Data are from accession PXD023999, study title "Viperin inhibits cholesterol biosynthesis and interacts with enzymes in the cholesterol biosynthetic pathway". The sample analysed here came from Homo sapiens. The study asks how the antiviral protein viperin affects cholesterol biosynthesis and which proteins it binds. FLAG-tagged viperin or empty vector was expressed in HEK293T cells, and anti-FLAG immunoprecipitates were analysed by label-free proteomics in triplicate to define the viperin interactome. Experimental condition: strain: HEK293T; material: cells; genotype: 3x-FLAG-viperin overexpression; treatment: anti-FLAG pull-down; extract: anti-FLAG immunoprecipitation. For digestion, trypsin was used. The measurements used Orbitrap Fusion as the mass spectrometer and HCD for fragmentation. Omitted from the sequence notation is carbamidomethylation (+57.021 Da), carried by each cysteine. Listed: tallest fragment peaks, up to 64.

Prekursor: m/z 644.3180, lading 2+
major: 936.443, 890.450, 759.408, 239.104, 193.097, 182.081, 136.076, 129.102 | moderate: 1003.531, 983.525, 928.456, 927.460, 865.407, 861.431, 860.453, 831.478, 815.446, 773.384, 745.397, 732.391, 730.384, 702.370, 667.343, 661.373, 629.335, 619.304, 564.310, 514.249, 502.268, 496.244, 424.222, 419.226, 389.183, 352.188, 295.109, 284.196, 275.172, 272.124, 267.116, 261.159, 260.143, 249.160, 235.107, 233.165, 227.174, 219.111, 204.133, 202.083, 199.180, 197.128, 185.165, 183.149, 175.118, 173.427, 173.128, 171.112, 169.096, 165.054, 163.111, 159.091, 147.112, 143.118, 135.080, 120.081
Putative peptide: MKEIAEAYLGY (prob. 0.99)
Formula: C59H90N12O18S | Precursor mass error: -0.2 ppm | Cleavages seen: 7 of 10 | Cleavage: one end was not made by the enzyme
Ions assigned: 136.076 Imm-Y, 182.081 y1, 239.104 y2, 260.143 b2, 272.124 internal AEA, 352.188 y3, 389.183 b3, 502.268 b4, 773.384 b7, 936.443 b8